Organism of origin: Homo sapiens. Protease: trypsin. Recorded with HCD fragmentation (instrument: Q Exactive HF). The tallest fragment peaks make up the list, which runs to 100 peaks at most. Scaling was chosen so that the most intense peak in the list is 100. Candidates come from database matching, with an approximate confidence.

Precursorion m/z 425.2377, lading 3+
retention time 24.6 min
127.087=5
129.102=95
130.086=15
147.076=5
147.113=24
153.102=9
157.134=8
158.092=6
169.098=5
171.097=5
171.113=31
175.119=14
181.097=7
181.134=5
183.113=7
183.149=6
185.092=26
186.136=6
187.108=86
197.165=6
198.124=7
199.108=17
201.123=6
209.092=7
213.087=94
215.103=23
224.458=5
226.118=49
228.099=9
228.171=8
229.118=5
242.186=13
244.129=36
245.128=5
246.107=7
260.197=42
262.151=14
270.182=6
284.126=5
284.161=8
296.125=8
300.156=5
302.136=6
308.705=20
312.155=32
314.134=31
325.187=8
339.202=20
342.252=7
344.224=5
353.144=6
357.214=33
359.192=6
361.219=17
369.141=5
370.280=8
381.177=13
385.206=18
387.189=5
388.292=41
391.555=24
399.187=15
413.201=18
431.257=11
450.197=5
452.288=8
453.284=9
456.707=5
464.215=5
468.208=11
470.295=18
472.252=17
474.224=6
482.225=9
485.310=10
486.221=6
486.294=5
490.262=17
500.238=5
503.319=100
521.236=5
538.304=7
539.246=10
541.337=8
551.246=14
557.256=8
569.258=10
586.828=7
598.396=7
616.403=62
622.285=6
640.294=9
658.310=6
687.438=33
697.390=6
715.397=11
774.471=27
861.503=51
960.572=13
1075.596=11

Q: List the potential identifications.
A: TPDVSSALDKLK
ID confidence: 99%

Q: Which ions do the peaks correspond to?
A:
129.102 y1-H2O
130.086 y1-NH3
147.113 y1
171.113 a2
181.097 b2-H2O
186.136 y3-NH3++
199.108 b2
228.099 internal-SSA-H2O
242.186 y2-H2O
246.107 internal-SSA
260.197 y2
284.126 internal-DVS-H2O
296.125 b3-H2O
300.156 internal-ALD
302.136 internal-DVS
308.705 y5++
312.155 internal-PDV
314.134 b3
344.224 y6++
357.214 internal-LDK
359.192 internal-SSAL
370.280 y3-H2O
385.206 a4
387.189 internal-SALD
388.292 y3
391.555 y11+++
399.187 internal-PDVS
413.201 b4
431.257 y8++
470.295 internal-LDKL
482.225 b5-H2O
485.310 y4-H2O
486.221 internal-PDVSS
486.294 y4-NH3
500.238 b5
503.319 y4
538.304 y10++
557.256 internal-PDVSSA
569.258 b6-H2O
586.828 y11++
598.396 y5-H2O
616.403 y5
640.294 b7-H2O
658.310 b7
687.438 y6
774.471 y7
861.503 y8
960.572 y9
1075.596 y10